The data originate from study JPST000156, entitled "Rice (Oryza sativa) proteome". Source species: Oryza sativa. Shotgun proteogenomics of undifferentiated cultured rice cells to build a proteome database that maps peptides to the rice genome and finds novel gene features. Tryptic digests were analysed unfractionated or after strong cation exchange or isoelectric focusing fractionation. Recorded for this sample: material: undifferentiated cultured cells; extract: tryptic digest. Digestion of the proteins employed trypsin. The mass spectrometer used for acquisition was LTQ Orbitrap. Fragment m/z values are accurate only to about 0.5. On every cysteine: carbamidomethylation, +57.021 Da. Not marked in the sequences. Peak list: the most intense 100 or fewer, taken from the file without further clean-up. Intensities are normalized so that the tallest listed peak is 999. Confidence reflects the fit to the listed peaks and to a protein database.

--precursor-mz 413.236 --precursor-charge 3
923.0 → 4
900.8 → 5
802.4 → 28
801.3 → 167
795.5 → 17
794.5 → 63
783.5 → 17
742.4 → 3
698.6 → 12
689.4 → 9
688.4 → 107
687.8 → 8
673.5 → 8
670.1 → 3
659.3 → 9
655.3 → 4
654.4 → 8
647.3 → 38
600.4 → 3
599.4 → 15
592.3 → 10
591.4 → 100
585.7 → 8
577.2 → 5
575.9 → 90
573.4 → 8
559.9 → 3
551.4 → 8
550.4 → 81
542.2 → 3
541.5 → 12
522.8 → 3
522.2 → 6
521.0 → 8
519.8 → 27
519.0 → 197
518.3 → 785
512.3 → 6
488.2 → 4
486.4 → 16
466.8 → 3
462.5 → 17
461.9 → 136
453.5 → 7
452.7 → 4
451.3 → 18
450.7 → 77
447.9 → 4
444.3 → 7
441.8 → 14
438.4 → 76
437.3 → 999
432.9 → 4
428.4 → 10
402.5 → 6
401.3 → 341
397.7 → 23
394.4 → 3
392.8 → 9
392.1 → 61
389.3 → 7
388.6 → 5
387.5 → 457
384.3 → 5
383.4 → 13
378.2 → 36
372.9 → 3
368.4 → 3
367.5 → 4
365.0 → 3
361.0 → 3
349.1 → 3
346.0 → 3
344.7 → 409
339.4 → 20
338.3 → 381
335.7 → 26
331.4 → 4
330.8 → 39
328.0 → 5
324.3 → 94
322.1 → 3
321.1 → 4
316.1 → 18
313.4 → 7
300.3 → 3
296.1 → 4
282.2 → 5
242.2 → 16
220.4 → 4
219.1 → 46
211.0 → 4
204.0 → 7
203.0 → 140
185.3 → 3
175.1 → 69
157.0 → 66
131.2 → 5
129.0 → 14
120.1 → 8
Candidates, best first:
#1 SDIKFPLVYR | 99%
Formula: C59H92N14O15
Monoisotopic mass: 1236.6867 Da
Bond coverage: 8 of 9
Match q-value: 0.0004
Protein: Large ribosomal subunit protein eL20 (RPL18A, Q943F3)
Position in protein: 147-156
Taxon: Oryza sativa
Neutral mass: 1236.686 Da
Explained peaks: 203.0 [b2], 219.1 [y3^2+], 324.3 [y5^2+], 335.7 [b6-H2O^2+], 338.3 [y2], 344.7 [b6^2+], 397.7 [y6^2+], 401.3 [b7^2+], 437.3 [y3], 438.4 [y3 isotope], 450.7 [b8^2+], 461.9 [y7^2+], 518.3 [y8^2+], 550.4 [y4], 551.4 [y4 isotope], 575.9 [y9^2+], 591.4 [b5], 592.3 [b5 isotope], 647.3 [y5], 688.4 [b6], 689.4 [b6 isotope], 794.5 [y6], 795.5 [y6 isotope], 801.3 [b7], 802.4 [b7 isotope]